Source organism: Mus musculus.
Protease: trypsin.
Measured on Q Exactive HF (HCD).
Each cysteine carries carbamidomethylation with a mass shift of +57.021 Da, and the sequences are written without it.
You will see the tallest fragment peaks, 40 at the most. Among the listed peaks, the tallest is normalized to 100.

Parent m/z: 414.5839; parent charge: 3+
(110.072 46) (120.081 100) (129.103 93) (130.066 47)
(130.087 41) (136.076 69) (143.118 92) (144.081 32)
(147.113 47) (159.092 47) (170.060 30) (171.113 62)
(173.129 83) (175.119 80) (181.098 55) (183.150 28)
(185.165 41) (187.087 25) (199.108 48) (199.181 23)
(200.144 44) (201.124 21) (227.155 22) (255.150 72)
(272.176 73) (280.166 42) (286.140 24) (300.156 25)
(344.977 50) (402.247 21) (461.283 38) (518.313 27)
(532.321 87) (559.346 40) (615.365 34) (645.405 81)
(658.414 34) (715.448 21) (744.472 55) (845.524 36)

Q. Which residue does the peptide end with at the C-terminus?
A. Arginine, symbol R.

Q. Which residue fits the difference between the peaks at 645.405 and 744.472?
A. The match is valine (V): gap 99.067, residue mass 99.068.

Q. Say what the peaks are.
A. 159.092: W immonium, 175.119: y1, 272.176: a2, 461.283: y4, 532.321: y5, 645.405: y6, 744.472: y7, 845.524: y8

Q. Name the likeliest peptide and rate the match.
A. WLPTVIAASKR 99%

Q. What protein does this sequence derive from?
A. Ubiquitin-like modifier-activating enzyme ATG7 (Atg7, Q9D906), residues 478 to 488.

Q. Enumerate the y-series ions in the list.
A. y1, y4, y5, y6, y7 and y8.

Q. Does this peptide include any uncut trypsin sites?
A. 1 missed, following K10.